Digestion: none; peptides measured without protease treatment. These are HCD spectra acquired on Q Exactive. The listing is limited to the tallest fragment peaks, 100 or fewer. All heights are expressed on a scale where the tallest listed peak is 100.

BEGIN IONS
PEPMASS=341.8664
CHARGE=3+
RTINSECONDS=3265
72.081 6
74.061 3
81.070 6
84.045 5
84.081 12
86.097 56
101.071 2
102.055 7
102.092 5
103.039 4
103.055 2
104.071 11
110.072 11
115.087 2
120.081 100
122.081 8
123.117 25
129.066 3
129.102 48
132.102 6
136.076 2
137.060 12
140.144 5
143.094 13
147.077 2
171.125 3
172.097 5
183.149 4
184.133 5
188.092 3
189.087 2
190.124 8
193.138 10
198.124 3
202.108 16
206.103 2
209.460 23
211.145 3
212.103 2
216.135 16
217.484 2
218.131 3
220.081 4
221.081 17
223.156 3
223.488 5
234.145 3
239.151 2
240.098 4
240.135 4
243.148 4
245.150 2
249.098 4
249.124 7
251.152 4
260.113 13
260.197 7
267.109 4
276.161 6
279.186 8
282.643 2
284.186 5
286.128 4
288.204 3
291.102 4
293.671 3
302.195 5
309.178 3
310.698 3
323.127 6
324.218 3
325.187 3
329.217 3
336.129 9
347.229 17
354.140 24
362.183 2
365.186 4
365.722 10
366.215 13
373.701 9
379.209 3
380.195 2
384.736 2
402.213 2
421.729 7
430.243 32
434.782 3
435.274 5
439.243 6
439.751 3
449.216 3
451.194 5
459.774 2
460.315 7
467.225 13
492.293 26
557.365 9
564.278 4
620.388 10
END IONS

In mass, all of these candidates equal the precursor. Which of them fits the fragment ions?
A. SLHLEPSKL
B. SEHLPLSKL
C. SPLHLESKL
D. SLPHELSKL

Answer: B
Matching the b and y ions to the spectrum gives 3 for A, 10 for B, 3 for C and 6 for D.

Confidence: 0.99
Peak labels: 84.045 is imm E-H2O, 84.081 is imm K-NH3, 86.097 is imm L/I, 102.055 is imm E, 110.072 is imm H, 132.102 is y1, 189.087 is a2, 260.197 is y2, 279.186 is y5++, 282.643 is b5++, 329.217 is y3-H2O, 336.129 is b3-H2O, 347.229 is y3, 354.140 is b3, 362.183 is int(EHL-H2O), 380.195 is int(EHL), 449.216 is b4-H2O, 459.774 is y8-H2O++, 460.315 is y4, 467.225 is b4, 557.365 is y5, 564.278 is b5